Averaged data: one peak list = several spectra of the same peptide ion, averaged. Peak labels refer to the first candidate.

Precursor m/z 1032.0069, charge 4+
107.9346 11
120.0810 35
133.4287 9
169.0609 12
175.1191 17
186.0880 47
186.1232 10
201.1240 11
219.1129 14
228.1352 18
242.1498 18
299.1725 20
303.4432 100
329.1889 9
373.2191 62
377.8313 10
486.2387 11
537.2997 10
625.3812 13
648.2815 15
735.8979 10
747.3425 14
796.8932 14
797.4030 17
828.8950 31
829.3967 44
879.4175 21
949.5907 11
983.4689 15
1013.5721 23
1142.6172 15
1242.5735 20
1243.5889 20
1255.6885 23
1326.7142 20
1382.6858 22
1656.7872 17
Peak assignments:
  120.0810 imm(F)
  169.0609 b2-NH3
  175.1191 y1
  186.0880 b2
  201.1240 internal-IS
  219.1129 internal-AF
  228.1352 internal-NI
  242.1498 internal-AVA
  299.1725 b3
  373.2191 y3
  486.2387 internal-PM(+15.99)AVA
  648.2815 y5
  747.3425 y6
  796.8932 y15-CH4SO++
  797.4030 y15-CH4SO++ isotope
  828.8950 y15++
  829.3967 y7-NH3
  879.4175 y16++
  983.4689 y8
  1242.5735 y11
  1243.5889 y11 isotope
  1656.7872 y15
Peptide call: ANISDSYVLLRDGEAFLFGAN(+0.98)ITPM(+15.99)AVASTHVVC(+57.02)DPTR
Match probability: 90%
PTMs: deamidation on N21, oxidation on M25 and carbamidomethylation on C34; Share of listed intensity explained: 62%; Taxon: Escherichia coli; Order not shown by the fragments: A1-N2, S4-I22, P24-V27, A28-T30, H31-V32, C34-D35, P36-T37

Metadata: The analysed material came from Escherichia coli. Precursor fragmentation: HCD.